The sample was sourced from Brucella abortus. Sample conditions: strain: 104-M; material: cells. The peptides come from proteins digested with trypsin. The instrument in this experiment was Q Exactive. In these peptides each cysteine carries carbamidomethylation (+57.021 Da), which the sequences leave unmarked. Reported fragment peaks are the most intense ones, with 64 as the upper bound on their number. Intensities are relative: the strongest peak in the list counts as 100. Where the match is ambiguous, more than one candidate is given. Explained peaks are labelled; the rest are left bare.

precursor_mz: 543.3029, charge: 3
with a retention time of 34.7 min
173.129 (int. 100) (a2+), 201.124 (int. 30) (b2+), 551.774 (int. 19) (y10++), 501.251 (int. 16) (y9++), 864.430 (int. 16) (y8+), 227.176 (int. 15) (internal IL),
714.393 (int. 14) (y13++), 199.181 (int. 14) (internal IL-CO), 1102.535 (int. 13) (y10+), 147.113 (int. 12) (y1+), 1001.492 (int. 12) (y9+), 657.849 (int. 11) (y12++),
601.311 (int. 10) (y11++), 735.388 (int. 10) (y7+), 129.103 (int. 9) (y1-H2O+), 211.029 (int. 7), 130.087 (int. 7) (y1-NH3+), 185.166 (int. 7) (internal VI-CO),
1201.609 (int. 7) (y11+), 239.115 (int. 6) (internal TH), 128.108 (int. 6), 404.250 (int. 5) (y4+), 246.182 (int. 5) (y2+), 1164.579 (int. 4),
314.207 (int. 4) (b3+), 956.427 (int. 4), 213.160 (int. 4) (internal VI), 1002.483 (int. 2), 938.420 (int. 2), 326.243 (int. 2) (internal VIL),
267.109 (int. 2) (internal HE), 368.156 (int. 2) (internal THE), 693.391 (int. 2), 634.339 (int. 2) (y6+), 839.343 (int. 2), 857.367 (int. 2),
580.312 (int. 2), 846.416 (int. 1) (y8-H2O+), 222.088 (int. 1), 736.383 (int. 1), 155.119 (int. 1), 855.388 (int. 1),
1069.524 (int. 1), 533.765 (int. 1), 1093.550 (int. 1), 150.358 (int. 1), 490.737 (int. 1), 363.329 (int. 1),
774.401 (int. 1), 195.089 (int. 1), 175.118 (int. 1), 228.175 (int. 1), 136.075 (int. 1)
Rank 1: TVILVTHETTESAVK
Assignment confidence: 99%
Mods: none
Chemical formula: C71H122N18O25
Monoisotopic mass: 1626.8829 Da
Precursor mass error: +2.5 ppm
Protein: Homoserine dehydrogenase (hom, Q57CM2)
Species: Brucella abortus
Neutral mass: 1626.887 Da
Residues whose order the peaks leave open: T1-V2, T10-E11, S12-A13